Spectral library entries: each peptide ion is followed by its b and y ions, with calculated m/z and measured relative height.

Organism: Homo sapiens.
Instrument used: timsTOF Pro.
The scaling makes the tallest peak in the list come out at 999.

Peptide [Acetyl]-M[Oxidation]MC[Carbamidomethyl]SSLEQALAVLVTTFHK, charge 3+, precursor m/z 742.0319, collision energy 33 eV
633.336	755	y5
655.188	566	b5
664.390	637	y12++
732.404	606	y6
785.454	999	y14++
845.488	79	y7
944.556	440	y8
1015.594	370	y9

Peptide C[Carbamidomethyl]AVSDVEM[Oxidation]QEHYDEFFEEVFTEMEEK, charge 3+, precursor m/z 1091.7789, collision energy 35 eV
405.198	999	y3
536.238	462	y4
665.281	773	y5
766.329	735	y6
913.397	669	y7
1012.466	792	y8
1369.549	471	b22++
1417.619	462	y11

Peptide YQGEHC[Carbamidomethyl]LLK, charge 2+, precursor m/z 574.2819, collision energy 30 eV
292.129	966	b2
373.281	999	y3
533.312	845	y4
615.252	845	b5
670.370	845	y5
775.283	538	b6
856.435	362	y7
888.367	746	b7
984.493	889	y8
1001.451	692	b8

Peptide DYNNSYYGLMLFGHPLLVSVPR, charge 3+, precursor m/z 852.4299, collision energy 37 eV
279.098	622	b2
393.140	384	b3
507.183	740	b4
537.825	999	y10++
557.341	468	y5
594.215	629	b5
818.474	810	y15++
880.561	405	y8
981.537	433	y17++
1025.053	705	y18++
1074.642	259	y10
1139.096	719	y20++

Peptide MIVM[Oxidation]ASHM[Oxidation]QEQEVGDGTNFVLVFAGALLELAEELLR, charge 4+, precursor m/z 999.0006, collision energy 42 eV
245.132	563	b2
422.250	878	y7++
562.273	430	b5
649.305	472	b6
659.372	569	y5
659.783	509	b11++
724.304	999	b12++
730.409	472	y6
843.493	333	y7
859.863	575	b15++
972.536	309	y8
995.919	520	b18++
1061.458	636	b9
1069.453	375	b19++
1085.620	164	y9
1118.987	454	b20++
1225.063	490	b22++
1269.741	54	y11
1326.763	115	y12
1398.146	436	b26++

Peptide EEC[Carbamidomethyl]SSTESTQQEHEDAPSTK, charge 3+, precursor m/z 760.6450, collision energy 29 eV
248.160	381	y2
259.092	430	b2
419.123	545	b3
571.260	636	y10++
685.813	999	y12++
729.329	599	y13++
793.850	321	y14++
844.374	708	y15++
887.890	466	y16++
931.406	908	y17++

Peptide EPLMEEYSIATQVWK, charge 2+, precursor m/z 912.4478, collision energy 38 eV
227.103	612	b2
333.192	724	y2
340.187	999	b3
432.261	986	y3
471.227	287	b4
560.319	300	y4
600.270	649	b5
661.367	674	y5
729.312	830	b6
732.404	749	y6
845.488	400	y7
892.376	256	b7
932.520	375	y8
979.408	337	b8
1092.492	799	b9
1095.583	237	y9
1163.529	481	b10
1224.626	56	y10
1353.668	319	y11
1392.635	144	b12

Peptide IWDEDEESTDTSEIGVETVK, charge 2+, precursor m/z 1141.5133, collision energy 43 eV
246.181	999	y2
347.229	552	y3
476.271	266	y4
544.240	875	b4
632.361	552	y6
745.445	304	y7
788.310	390	b6
874.488	828	y8
1177.595	580	y11
1365.674	894	y13

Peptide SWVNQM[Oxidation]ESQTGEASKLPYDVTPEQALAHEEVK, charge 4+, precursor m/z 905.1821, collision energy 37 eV
274.119	632	b2
373.187	331	b3
375.224	549	y3
487.230	259	b4
504.266	554	y4
512.775	637	y9++
615.289	476	b5
625.822	999	y11++
641.325	419	y5
676.346	600	y12++
712.362	264	y6
725.880	756	y13++
762.324	269	b6
783.394	393	y14++
825.446	662	y7
864.926	280	y15++
891.367	47	b7
896.484	295	y8
896.912	409	b16++
913.452	461	y16++
969.994	528	y17++
1024.542	471	y9
1106.457	331	b9
1113.076	719	y20++
1134.018	507	b20++
1153.585	378	y10
1250.638	160	y11
1256.632	518	y23++
1264.526	109	b11
1297.589	57	b23++
1464.606	476	b13

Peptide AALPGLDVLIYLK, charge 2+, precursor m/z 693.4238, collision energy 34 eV
523.324	789	b6
536.344	999	y4
748.497	403	y6
863.524	739	y7
976.608	764	y8
1033.629	672	y9
1130.682	235	y10